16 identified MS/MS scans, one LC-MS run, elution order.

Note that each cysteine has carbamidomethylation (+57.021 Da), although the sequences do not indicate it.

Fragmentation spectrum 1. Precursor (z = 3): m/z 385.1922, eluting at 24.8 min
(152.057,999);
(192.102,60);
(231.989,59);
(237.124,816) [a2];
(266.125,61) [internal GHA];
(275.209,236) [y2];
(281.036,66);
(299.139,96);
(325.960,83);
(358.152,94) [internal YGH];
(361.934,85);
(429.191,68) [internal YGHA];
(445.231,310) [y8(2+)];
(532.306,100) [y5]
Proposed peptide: TYYGHAADKK
P(correct): 90%
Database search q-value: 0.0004
Source protein: Small ribosomal subunit protein uS19 (rpsS, Q5LW58)

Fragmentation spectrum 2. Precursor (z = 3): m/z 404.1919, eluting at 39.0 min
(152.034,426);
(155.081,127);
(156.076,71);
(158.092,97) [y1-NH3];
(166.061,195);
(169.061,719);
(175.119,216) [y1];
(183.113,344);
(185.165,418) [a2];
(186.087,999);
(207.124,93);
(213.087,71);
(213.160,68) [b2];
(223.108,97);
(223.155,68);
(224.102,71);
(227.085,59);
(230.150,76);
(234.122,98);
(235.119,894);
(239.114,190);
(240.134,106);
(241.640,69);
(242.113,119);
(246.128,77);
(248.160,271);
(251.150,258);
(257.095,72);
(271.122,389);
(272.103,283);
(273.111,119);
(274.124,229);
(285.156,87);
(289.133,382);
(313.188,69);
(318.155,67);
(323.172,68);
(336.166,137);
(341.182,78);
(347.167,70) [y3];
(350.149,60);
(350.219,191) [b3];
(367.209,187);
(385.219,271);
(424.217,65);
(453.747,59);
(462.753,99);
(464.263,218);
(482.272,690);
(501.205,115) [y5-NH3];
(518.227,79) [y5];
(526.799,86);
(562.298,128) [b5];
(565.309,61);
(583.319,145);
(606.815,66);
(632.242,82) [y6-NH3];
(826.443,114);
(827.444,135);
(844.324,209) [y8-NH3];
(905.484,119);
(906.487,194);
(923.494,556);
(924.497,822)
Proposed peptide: VLHPDMNGGDR
P(correct): 90%
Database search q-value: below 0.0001
Source protein: DnaJ domain protein (SPO2850, Q5LPJ8)
Probably mixed in: GQVLCKPGSVTPHTK, 4+, precursor 402.97. Ions: b2 186.087, y2 248.160, b3 285.156, y3 385.219, y4 482.272, y5 583.319, y8 826.443, y9 923.494

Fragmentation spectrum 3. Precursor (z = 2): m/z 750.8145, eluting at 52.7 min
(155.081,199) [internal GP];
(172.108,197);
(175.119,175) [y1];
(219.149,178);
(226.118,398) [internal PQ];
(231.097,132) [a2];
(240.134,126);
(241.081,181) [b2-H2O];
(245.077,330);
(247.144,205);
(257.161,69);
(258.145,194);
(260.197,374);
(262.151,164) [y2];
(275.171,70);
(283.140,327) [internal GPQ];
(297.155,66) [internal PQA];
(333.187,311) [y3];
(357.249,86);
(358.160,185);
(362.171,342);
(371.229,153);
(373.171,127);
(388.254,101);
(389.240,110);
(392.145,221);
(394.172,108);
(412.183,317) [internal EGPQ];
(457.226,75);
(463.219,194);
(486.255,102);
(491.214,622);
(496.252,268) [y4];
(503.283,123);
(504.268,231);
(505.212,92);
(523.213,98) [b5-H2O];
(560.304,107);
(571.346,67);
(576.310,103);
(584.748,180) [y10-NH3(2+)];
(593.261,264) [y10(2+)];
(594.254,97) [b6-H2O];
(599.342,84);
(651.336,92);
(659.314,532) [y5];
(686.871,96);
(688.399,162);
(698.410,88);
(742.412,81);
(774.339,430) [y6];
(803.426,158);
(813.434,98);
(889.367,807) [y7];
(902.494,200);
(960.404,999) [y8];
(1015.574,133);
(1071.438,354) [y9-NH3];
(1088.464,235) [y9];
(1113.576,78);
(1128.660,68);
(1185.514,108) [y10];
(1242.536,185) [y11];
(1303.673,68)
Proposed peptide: EEGPQADDYYASR
P(correct): 99%
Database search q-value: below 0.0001
Source protein: Pyridoxine/pyridoxamine 5'-phosphate oxidase (pdxH, Q5LRI7)
Probably mixed in: KEDLLVDKGDLQK, 2+, precursor 750.92. Ions: b2 258.145, y2 275.171, b3 373.171, y3 388.254, b4 486.255, y4 503.283, y5 560.304, b5 599.342, y6 688.399, b6 698.410, y7 803.426, b7 813.434, y8 902.494, y9 1015.574, b10 1113.576, y10 1128.660

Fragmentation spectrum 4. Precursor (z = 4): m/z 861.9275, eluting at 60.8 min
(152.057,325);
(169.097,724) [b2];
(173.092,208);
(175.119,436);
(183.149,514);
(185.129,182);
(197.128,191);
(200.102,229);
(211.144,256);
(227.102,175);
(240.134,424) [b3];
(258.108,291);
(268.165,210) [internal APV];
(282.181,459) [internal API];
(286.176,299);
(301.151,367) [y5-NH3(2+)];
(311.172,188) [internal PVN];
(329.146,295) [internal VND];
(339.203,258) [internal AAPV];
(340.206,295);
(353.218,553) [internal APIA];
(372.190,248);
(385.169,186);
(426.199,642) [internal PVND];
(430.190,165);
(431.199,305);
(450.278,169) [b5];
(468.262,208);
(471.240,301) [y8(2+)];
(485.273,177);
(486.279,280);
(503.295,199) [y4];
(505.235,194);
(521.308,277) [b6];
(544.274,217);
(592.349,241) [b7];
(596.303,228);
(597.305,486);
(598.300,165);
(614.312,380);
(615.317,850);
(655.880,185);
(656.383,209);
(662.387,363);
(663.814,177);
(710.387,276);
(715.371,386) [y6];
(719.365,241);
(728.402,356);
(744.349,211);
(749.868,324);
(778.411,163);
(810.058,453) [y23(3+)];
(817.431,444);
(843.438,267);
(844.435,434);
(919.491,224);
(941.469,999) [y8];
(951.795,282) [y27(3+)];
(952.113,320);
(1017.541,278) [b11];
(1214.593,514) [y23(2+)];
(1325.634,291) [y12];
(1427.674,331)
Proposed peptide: APAPIAAPVNDPPMHGAKPADTPSAEPEPDREAK
P(correct): 90%
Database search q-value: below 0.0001
Source protein: DUF4177 domain-containing protein (SPO2848, Q5LPK0)

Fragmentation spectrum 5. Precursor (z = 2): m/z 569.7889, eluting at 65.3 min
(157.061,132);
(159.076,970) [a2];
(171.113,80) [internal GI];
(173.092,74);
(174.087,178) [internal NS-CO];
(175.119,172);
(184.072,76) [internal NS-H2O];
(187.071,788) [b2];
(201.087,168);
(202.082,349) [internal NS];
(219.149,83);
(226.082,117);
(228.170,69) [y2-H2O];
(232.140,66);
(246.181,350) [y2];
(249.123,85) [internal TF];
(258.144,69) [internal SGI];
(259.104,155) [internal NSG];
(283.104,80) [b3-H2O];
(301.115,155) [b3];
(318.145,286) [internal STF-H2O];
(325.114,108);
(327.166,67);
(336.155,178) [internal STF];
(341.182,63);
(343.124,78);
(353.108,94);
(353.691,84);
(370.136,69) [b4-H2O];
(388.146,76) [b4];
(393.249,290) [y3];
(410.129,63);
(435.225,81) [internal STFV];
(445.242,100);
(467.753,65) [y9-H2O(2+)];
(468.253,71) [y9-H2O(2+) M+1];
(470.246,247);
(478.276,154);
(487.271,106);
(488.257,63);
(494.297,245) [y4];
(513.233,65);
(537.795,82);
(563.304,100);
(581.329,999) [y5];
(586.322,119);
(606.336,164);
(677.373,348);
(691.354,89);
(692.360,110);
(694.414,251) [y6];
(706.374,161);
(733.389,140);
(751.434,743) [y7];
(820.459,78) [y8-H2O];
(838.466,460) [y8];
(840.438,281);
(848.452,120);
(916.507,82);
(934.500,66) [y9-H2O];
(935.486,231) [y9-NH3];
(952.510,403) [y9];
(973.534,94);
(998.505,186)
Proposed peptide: GENSGISTFVK
P(correct): 99%
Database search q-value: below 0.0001
Source protein: Methyltransferase FkbM domain-containing protein (SPO1725, Q5LSP0)

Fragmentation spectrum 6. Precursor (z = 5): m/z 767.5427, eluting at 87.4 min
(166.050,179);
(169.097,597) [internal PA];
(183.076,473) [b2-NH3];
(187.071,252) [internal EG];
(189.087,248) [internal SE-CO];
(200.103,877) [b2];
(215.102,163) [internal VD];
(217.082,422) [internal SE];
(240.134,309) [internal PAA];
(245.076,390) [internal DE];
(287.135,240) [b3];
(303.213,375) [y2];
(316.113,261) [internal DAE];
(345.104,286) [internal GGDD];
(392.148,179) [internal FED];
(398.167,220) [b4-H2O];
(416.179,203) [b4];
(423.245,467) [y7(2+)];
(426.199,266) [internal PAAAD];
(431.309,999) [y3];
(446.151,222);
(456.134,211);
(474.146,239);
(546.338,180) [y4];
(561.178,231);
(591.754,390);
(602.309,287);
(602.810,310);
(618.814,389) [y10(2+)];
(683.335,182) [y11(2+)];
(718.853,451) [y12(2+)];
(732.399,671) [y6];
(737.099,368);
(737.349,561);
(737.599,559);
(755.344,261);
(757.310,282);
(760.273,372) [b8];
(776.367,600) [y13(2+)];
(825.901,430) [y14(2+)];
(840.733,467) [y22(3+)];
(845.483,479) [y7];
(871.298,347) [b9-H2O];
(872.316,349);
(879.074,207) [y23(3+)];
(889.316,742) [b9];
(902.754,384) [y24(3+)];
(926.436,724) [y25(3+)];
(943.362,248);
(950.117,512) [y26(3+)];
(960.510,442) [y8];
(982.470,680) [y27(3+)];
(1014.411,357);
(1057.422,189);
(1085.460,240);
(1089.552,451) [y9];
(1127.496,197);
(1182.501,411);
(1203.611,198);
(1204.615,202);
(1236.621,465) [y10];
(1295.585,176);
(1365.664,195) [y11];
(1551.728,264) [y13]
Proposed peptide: AQSEGGDDEPAAADARPSDDDIVDAEFEDLGEDKRK
P(correct): 99%
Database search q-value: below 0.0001
Source protein: Chaperone protein DnaK (dnaK, Q5LWJ6)

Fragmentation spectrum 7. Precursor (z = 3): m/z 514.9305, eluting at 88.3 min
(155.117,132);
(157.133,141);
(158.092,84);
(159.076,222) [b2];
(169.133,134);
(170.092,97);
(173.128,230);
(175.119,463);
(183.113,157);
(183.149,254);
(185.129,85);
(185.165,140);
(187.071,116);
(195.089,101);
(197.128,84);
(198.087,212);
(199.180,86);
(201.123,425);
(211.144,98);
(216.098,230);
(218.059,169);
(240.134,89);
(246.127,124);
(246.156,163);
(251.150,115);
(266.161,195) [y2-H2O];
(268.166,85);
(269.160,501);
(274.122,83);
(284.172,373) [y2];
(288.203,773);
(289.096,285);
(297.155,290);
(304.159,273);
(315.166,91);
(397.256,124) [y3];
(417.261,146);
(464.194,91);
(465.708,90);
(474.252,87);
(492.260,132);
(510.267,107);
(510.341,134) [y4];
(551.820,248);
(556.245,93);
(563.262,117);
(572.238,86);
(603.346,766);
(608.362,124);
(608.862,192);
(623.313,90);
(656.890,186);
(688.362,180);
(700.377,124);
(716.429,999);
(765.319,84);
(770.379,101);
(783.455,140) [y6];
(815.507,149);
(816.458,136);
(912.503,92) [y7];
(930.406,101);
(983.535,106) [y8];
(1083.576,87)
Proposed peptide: TGICGAAECLLIHK
P(correct): 90%
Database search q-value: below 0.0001
Source protein: Gamma-glutamyl phosphate reductase (proA, Q5LRY6)

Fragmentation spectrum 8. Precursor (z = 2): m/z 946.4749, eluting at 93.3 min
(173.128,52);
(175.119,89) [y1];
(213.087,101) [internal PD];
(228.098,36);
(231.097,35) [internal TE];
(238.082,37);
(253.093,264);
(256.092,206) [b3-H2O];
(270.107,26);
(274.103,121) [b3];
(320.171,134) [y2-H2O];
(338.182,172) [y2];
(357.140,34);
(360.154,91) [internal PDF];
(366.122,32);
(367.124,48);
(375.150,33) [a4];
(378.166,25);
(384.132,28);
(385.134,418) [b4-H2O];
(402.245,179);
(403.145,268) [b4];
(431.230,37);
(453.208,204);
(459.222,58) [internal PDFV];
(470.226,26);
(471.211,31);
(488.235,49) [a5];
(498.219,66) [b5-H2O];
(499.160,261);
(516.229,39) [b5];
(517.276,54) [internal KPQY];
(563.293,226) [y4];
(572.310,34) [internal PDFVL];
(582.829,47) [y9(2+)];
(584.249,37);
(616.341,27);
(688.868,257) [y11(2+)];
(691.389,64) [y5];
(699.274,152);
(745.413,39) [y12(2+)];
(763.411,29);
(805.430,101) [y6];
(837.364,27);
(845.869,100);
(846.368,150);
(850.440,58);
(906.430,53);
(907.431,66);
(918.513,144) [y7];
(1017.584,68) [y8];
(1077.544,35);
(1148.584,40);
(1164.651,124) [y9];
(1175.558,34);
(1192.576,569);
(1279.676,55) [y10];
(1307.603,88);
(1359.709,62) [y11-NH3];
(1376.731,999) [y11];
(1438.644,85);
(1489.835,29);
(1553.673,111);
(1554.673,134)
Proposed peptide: DGTEIPDFVLNKPQYR
P(correct): 90%
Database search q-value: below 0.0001
Source protein: 3-isopropylmalate dehydratase small subunit (leuD, Q5LX07)
Probably mixed in: SIHDMDPNMSFVDLNR, 2+, precursor 945.93. Ions: y3 402.245, b4 453.208, b5 584.249, y5 616.341, b6 699.274, y6 763.411, y7 850.440, y10 1192.576, y11 1307.603, y12 1438.644, y13 1553.673

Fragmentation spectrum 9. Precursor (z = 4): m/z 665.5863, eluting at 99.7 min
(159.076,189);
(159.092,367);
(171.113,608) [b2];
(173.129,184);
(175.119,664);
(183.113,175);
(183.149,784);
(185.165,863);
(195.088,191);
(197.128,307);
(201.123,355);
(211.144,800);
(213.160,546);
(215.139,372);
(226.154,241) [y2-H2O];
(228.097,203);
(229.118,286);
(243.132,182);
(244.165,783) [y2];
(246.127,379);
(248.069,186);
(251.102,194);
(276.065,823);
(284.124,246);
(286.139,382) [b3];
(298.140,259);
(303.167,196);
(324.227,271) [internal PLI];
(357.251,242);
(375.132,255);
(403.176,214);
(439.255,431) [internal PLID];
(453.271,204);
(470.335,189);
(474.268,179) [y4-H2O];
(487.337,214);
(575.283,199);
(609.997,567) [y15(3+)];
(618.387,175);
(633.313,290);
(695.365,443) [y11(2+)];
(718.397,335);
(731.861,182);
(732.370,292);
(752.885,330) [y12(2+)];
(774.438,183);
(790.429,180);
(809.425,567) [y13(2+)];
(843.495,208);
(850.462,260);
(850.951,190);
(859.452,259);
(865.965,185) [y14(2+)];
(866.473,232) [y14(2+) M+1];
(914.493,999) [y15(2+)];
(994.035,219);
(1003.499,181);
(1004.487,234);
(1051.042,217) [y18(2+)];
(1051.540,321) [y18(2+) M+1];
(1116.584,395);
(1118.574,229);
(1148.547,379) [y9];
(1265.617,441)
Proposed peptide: GLDCLDGTPLIDIKPNRCEFTPK
P(correct): 90%
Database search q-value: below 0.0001
Source protein: TsaA-like domain-containing protein (SPO2982, Q5LP68)

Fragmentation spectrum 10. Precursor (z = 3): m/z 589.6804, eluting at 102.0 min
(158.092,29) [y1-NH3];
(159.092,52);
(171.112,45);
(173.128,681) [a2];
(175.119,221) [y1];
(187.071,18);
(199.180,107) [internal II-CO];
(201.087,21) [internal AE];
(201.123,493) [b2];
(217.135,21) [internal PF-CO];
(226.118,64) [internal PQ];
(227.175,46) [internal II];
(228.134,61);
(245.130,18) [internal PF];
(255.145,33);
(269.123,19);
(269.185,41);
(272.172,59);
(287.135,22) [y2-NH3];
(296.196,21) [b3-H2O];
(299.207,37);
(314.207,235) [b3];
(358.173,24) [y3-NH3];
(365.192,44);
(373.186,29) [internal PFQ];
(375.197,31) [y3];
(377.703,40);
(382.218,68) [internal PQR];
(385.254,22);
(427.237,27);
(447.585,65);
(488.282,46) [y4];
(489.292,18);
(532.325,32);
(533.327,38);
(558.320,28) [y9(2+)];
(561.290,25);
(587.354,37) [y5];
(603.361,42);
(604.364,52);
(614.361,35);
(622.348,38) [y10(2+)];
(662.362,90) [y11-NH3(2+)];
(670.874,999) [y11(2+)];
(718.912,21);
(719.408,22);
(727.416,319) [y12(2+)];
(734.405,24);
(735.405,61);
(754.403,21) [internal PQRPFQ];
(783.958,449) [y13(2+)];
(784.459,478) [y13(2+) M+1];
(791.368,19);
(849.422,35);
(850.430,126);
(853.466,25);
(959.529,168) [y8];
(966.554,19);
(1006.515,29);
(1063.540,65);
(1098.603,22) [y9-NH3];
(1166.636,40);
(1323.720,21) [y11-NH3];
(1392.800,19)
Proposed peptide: SIILPQRPFQVLAER
P(correct): 99%
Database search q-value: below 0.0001
Source protein: Uncharacterized protein (SPO3324, Q5LN88)
Probably mixed in: LGGVDMAFLPR, 2+, precursor 588.32. Ions: b2 171.112, b3 228.134, y2 272.172, y3 385.254, y4 532.325, y5 603.361, y6 734.405, y7 849.422

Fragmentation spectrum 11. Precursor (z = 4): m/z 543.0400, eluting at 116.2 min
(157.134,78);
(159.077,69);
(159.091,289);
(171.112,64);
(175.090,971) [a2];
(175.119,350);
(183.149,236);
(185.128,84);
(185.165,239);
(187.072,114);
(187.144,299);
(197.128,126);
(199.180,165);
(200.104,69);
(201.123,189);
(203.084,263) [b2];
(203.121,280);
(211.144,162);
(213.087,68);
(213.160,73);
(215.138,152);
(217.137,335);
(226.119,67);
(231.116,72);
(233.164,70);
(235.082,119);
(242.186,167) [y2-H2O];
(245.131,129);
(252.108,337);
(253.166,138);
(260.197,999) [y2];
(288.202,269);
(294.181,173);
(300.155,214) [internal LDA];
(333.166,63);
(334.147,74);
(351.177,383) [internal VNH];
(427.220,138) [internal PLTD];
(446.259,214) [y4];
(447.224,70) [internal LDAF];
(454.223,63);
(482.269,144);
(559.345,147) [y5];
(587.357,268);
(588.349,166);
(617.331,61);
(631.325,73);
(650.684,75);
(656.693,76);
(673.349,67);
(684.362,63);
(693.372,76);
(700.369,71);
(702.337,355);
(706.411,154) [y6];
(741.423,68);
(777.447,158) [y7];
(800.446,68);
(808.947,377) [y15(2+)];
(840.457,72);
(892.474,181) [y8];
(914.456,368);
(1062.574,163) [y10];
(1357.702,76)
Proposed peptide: AMVNHPLTDKGLDAFLADIK
P(correct): 90%
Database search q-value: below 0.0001
Source protein: Probable transaldolase (tal, Q5LNS5)

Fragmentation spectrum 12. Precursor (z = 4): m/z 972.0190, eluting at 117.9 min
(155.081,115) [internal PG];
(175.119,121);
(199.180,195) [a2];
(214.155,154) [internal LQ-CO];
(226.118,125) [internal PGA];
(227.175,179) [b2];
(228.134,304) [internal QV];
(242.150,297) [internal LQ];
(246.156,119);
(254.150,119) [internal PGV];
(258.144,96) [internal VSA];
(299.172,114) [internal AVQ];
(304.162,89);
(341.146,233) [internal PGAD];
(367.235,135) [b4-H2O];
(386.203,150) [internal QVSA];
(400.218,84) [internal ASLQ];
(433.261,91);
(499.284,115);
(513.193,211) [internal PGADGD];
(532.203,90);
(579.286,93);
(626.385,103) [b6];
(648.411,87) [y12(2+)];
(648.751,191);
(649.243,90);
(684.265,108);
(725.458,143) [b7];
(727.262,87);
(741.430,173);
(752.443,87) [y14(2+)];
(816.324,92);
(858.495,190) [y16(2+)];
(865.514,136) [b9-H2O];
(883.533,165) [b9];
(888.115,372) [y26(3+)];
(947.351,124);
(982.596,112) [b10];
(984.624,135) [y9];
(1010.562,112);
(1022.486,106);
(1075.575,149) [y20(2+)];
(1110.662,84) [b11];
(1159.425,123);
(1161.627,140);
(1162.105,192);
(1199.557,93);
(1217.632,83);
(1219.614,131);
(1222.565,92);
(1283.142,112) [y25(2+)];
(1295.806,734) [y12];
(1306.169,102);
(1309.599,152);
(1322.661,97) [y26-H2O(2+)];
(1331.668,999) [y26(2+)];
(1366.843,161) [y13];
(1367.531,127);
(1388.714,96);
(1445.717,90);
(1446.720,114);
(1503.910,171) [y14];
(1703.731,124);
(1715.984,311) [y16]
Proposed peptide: LLASLQVSAVQIPGADGDMTAMPDHAPTITTLRPGVLK
P(correct): 90%
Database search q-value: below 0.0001
Source protein: ATP synthase epsilon chain (atpC, Q5LNP2)

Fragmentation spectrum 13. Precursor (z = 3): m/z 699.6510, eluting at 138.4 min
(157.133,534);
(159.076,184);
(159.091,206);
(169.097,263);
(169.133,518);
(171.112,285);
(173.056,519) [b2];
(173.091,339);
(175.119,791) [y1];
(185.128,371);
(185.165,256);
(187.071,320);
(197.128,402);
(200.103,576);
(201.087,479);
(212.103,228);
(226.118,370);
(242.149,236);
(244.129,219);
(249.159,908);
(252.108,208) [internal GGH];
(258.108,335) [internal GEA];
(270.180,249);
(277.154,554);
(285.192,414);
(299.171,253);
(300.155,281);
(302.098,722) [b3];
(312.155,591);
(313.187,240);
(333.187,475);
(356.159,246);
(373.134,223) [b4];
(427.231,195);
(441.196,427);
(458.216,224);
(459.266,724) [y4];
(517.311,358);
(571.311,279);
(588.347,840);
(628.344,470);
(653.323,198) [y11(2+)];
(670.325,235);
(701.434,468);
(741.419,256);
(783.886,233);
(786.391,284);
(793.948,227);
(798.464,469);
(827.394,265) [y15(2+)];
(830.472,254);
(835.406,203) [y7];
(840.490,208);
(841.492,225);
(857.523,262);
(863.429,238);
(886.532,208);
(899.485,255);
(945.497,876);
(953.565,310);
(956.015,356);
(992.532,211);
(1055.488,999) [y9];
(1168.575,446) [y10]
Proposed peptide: DGEAASFGGHIGYNFDLGNR
P(correct): 99%
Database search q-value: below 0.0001
Source protein: Outer membrane protein, putative (SPO2133, Q5LRJ4)

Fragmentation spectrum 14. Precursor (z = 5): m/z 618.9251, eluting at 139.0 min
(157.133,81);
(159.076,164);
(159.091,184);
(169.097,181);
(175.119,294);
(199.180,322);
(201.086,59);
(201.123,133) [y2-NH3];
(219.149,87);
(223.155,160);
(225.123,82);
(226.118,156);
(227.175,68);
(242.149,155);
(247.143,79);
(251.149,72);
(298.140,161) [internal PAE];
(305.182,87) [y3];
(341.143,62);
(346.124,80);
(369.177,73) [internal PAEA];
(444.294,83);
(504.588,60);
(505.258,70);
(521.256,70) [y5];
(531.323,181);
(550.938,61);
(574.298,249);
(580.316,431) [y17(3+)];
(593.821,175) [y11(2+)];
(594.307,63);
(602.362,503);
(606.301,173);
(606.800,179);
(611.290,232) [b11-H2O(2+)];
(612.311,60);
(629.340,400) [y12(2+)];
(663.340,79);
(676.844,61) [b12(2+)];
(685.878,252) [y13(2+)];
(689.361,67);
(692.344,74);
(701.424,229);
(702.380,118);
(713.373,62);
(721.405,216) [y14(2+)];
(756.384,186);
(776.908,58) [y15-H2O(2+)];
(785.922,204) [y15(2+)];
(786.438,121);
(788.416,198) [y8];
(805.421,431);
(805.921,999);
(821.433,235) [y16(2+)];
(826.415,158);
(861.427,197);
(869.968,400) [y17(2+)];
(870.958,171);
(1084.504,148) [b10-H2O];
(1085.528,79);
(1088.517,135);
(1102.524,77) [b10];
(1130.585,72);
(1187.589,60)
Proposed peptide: DGDHIHLNLSHLPAEALAERLPGISESAK
P(correct): 90%
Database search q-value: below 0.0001
Source protein: Succinate dehydrogenase flavoprotein subunit (sdhA, Q5LXE8)

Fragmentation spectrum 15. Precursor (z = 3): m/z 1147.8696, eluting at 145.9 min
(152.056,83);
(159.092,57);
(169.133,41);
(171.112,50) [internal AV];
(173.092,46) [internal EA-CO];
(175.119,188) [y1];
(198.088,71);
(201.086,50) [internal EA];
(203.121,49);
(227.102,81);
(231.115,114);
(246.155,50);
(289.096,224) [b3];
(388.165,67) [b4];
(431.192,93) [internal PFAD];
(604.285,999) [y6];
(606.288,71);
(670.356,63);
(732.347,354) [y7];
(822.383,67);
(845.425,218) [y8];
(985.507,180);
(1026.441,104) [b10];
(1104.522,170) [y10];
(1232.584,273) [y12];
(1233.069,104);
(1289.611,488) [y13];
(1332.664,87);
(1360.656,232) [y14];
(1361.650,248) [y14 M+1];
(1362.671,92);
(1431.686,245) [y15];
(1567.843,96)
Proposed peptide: GCAVASDAFFPFADGLLEAAAAGGACVIQPGGSMR
P(correct): 90%
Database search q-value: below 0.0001
Source protein: Bifunctional purine biosynthesis protein PurH (purH, Q5LN38)

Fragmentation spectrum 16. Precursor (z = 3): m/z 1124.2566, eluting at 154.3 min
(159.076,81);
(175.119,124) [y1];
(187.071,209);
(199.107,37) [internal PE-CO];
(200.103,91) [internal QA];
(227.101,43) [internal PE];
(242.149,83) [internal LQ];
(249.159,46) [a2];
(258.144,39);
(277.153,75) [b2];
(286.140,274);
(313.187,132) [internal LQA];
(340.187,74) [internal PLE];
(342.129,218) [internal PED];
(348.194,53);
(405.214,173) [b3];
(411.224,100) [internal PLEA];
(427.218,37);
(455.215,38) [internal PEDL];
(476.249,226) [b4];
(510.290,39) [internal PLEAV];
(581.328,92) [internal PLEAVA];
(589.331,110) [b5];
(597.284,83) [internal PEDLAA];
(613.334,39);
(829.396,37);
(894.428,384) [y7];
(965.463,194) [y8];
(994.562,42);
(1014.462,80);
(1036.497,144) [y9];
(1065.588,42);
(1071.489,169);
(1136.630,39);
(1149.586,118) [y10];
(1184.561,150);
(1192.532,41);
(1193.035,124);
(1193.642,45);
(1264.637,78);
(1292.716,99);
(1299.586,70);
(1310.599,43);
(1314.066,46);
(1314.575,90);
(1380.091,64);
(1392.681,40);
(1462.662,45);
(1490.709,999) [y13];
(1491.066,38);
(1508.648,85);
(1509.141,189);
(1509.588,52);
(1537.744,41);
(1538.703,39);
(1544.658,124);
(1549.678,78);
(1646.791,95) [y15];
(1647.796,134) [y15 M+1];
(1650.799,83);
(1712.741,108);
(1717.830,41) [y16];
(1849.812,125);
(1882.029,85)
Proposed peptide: YLQALPLEAVAKDVAAAGVPEDLAAPFWSMAR
P(correct): 90%
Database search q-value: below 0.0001
Source protein: Glutamate--tRNA ligase 1 (gltX1, Q5LWB2)
Probably mixed in: DAVAGSNMNEGGSYGIHYSYDLGGGASFEAGYR, 3+, precursor 1124.82. Ions: b2 187.071, b3 286.140, y10 1014.462, y11 1071.489, y12 1184.561, y13 1299.586, y14 1462.662, y15 1549.678, y16 1712.741, y17 1849.812

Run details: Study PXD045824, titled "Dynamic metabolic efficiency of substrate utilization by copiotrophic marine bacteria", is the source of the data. The study covers Alteromonas macleodii and Ruegeria pomeroyi DSS-3. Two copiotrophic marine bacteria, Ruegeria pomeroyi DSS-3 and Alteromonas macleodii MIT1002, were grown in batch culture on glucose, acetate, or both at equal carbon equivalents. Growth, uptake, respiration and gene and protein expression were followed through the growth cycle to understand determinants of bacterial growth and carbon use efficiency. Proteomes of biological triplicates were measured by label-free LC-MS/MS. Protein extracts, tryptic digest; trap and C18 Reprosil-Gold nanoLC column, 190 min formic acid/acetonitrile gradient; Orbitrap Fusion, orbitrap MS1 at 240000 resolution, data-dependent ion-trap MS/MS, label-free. Experimental condition: strain: DSS-3; material: cells; medium: glucose + acetate. Digest: trypsin. Measured on Orbitrap Fusion.